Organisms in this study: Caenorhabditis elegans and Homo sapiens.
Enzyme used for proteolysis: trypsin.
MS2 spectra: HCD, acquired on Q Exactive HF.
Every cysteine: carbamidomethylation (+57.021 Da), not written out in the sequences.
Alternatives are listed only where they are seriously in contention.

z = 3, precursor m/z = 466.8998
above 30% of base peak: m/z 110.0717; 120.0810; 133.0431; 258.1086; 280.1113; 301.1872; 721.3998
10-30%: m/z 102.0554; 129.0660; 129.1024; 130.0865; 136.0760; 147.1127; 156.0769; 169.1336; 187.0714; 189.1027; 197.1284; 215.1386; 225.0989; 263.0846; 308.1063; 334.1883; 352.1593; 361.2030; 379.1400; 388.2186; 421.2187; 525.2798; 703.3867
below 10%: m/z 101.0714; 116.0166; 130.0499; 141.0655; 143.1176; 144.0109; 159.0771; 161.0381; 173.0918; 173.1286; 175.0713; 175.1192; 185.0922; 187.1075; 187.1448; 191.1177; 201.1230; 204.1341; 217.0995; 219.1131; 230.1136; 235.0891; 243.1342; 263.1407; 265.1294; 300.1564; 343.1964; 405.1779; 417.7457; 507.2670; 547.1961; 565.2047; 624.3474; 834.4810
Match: CFAGEIPVHSPGK (very strong)
Calculated monoisotopic mass: 1397.6762 Da | Error: +1.0 ppm | Matched intensity: 82% | Bond coverage: 10 of 12 | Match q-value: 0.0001 | Protein match: Protein Skeletor (CELE_F20D1.3, Q93535) | Organism: Caenorhabditis elegans | Measured neutral mass: 1397.678 Da | Order taken from the database: C1-F2, G4-E5
Assignments: 147.11 -> y1 +K, 204.13 -> y2 +G, 301.19 -> y3 +P, 388.22 -> y4 +S, 525.28 -> y5 +H, 263.14 -> y5++, 624.35 -> y6 +V, 721.40 -> y7 +P, 361.20 -> y7++, 834.48 -> y8 +I, 417.75 -> y8++, 308.11 -> b2 +CF, 379.14 -> b3 +A, 565.20 -> b5 +GE, 129.10 -> y1-H2O, 130.09 -> y1-NH3, 187.11 -> y2-NH3, 507.27 -> y5-H2O, 703.39 -> y7-H2O, 547.20 -> b5-H2O, 133.04 -> a1, 280.11 -> a2, 101.07 -> int AG-CO, 129.07 -> int AG, 159.08 -> int GE-CO, 169.13 -> int PV-CO, 185.09 -> int SP, 187.07 -> int GE, 191.12 -> int FA-CO, 197.13 -> int PV, 215.14 -> int EI-CO, 219.11 -> int FA, 225.10 -> int HS, 243.13 -> int EI, 258.11 -> int AGE, 300.16 -> int GEI, 334.19 -> int PVH, 405.18 -> int FAGE, 421.22 -> int PVHS, 102.06 -> Imm-E, 110.07 -> Imm-H, 120.08 -> Imm-F